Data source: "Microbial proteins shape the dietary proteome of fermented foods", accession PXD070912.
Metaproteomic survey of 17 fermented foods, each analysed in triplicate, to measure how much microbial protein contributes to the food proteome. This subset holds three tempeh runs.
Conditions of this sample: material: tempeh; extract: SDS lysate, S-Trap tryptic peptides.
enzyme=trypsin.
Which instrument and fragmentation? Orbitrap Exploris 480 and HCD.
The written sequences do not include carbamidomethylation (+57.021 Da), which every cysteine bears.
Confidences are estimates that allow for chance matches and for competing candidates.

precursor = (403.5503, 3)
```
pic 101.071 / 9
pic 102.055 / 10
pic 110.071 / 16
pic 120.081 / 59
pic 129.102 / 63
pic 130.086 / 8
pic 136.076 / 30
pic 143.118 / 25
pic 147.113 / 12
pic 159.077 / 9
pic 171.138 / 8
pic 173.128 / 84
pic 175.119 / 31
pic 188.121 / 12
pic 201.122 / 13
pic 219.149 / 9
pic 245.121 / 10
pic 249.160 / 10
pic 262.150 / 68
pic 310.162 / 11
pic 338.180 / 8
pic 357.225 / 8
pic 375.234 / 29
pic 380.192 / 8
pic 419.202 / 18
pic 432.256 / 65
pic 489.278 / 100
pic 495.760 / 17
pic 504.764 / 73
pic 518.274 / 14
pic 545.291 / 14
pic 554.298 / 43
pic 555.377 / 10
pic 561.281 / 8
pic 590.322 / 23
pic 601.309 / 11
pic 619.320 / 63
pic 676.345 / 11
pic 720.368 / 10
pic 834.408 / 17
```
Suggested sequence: TVRFDTGGLSR
Match confidence: 99%
Formula: C51H85N17O17 | Precursor error: -1.5 ppm | Intensity explained: 76% | Bond coverage: 9 of 10 | Neutral mass: 1207.629 Da | Cleavage: one end was not made by the enzyme
Identified fragments: 120.081 -> Imm-F, 159.077 -> internal-TG, 173.128 -> a2, 175.119 -> y1, 188.121 -> y3++, 201.122 -> b2, 262.150 -> y2, 310.162 -> b5++, 357.225 -> b3, 375.234 -> y3, 380.192 -> b7-H2O++, 419.202 -> internal-RFD, 432.256 -> y4, 489.278 -> y5, 495.760 -> y9-H2O++, 504.764 -> y9++, 518.274 -> internal-VRFD, 545.291 -> y10-H2O++, 554.298 -> y10++, 590.322 -> y6, 601.309 -> b5-H2O, 619.320 -> b5, 720.368 -> b6, 834.408 -> b8